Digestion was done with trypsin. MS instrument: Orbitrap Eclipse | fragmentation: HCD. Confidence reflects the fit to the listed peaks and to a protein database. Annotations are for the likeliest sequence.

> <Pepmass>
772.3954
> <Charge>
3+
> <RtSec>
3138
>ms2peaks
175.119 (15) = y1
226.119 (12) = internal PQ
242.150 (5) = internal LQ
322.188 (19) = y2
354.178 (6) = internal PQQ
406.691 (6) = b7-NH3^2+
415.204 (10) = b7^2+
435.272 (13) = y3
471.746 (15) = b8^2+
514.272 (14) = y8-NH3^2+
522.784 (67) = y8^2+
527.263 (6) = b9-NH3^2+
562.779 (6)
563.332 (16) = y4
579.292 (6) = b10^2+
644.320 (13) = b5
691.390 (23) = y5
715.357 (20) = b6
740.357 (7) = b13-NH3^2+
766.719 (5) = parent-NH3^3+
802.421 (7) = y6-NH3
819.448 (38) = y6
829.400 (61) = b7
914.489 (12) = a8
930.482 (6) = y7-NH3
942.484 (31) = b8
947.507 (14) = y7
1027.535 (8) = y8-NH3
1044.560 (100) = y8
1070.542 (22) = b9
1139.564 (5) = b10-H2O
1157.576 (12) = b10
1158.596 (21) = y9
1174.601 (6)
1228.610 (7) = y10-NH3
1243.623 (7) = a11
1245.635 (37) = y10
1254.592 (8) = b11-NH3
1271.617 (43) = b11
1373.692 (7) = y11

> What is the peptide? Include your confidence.
IRENMANLQSNPQQQQLFR (confidence 99%)

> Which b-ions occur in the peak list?
b5, b6, b7, b8, b9, b10 and b11.

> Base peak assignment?
m/z 1044.560 is y8: the last 8 residues (PQQQQLFR), charge 1+.

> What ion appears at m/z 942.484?
Peak m/z 942.484 -> b8: the first 8 residues (IRENMANL), charge 1+.